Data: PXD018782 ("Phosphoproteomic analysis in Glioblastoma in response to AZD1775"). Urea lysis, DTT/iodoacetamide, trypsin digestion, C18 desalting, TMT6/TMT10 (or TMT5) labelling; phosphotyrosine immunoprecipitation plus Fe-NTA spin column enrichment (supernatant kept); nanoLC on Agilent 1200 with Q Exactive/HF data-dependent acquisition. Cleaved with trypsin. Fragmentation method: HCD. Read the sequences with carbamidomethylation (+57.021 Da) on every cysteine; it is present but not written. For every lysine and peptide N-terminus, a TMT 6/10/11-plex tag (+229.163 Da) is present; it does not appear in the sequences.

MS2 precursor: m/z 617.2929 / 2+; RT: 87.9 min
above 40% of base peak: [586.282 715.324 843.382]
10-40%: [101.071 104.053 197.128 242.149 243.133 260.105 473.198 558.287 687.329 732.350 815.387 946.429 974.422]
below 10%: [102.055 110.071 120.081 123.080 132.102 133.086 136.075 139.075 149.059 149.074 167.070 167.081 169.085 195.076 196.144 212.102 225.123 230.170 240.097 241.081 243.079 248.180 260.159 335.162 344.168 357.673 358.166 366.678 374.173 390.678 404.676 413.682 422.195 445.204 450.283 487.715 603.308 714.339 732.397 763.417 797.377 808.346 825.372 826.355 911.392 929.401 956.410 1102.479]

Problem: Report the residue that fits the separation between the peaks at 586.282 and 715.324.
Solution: The spacing of 129.042 matches glutamate (E), whose residue mass is 129.043.

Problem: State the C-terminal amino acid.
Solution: Leucine or isoleucine (L/I)

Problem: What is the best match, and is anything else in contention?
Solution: Y[Phospho]LEQMQI
Certainty: 99%

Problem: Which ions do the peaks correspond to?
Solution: 132.102 y1, 260.159 y2, 473.198 b1, 586.282 b2, 715.324 b3, 843.382 b4, 974.422 b5, 1102.479 b6, 242.149 y2-H2O, 243.133 y2-NH3, 374.173 y3-NH3, 825.372 b4-H2O, 826.355 b4-NH3, 956.410 b5-H2O, 445.204 a1, 558.287 a2, 687.329 a3, 815.387 a4, 946.429 a5, 260.105 internal QM, 101.071 imm(Q), 102.055 imm(E), 104.053 imm(M), 136.075 imm(Y), 230.170 cleaved tag

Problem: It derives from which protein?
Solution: Amyloid beta precursor like protein 2 (APLP2, Q06481), residues 757 to 763.

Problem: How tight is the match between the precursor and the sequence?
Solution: m/z (calc) = 617.2930; error = -0.2 ppm.

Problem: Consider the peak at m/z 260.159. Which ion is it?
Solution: Assignment for m/z 260.159: y2, i.e. the last 2 residues (QI), charge 1+.

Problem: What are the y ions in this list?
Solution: y1 and y2.